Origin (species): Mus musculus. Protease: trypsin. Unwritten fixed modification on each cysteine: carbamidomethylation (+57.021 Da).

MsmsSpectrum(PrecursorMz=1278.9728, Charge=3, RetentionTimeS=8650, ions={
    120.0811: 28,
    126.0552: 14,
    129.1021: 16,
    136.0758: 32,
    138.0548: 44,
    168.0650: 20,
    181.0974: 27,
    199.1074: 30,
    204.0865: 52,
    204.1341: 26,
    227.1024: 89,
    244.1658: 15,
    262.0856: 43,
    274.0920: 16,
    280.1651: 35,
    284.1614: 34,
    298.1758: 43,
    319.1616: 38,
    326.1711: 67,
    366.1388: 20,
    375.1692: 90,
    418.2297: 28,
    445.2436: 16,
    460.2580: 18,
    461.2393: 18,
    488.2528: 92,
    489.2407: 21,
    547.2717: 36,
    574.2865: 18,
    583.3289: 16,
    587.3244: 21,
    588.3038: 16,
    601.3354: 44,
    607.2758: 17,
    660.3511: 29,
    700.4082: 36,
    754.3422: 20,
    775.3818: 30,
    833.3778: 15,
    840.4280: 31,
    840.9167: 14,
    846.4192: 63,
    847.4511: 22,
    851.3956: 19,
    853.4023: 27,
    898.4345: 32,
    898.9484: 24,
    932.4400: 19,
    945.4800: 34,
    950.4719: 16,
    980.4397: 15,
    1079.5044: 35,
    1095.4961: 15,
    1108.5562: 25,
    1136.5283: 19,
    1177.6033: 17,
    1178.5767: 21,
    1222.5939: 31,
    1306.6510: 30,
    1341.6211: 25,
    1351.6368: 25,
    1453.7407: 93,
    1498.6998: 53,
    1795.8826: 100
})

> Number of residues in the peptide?
Peptide length = 33 residues.

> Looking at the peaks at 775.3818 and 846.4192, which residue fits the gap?
Spacing 71.0374 -> alanine (A), residue mass 71.0371.

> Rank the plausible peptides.
TCLLIVFSKDQFPEVYVPTVFENYVADIEVDGK 0.99

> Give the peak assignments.
120.0811,imm. F
129.1021,y1-H2O
136.0758,imm. Y
181.0974,internal PT-H2O
199.1074,internal PT
204.1341,y2
227.1024,internal PE
262.0856,b2
280.1651,internal VPT-H2O
298.1758,internal VPT
319.1616,y3
326.1711,internal PEV
375.1692,b3
418.2297,y4
445.2436,internal PTVF
460.2580,a4
461.2393,internal YVPT
488.2528,b4
547.2717,y5
574.2865,internal PTVFE
583.3289,b5-H2O
588.3038,internal PEVYV
601.3354,b5
660.3511,y6
700.4082,b6
775.3818,y7
840.9167,y15-H2O^2+
846.4192,y8
898.4345,y16^2+
945.4800,y9
1108.5562,y10
1222.5939,y11
1351.6368,y12
1498.6998,y13
1795.8826,y16

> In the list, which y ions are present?
y2, y3, y4, y5, y6, y7, y8, y9, y10, y11, y12, y13 and y16.

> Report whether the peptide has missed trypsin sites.
Cleavage did not occur after K9; the total is 1.